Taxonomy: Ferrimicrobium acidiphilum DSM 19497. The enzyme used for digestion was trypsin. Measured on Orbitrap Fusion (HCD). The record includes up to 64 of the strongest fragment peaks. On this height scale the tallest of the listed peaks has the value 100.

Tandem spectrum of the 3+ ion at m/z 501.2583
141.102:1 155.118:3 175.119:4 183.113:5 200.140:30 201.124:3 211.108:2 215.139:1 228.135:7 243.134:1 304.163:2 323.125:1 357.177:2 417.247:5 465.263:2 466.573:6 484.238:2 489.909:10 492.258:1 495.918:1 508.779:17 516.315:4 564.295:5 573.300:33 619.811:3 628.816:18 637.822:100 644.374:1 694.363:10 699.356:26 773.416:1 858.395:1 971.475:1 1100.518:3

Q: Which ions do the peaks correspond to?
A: {"175.12": "y1 +R", "304.16": "y2 +E", "417.25": "y3 +I", "516.32": "y4 +V", "644.37": "y5 +Q", "773.42": "y6 +Q(deam)", "465.26": "y7++ +R", "508.78": "y8++ +S", "573.30": "y9++ +E", "637.82": "y10++ +E", "694.36": "y11++ +L", "228.14": "b2 +NL", "357.18": "b3 +E", "858.40": "b7", "564.30": "y9-H2O++", "628.82": "y10-H2O++", "211.11": "b2-NH3", "200.14": "a2", "215.14": "int(LE-CO)", "243.13": "int(LE)"}

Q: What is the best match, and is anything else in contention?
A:
1. NLEESRQ(deam)QVIER	98%

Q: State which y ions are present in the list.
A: y1, y2, y3, y4, y5, y6, y7, y8, y9, y10 and y11.

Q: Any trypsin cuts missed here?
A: Missed cleavages: 1; C-terminal to R6.

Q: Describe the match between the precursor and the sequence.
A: The theoretical m/z is 501.2584, which gives an error of -0.1 ppm.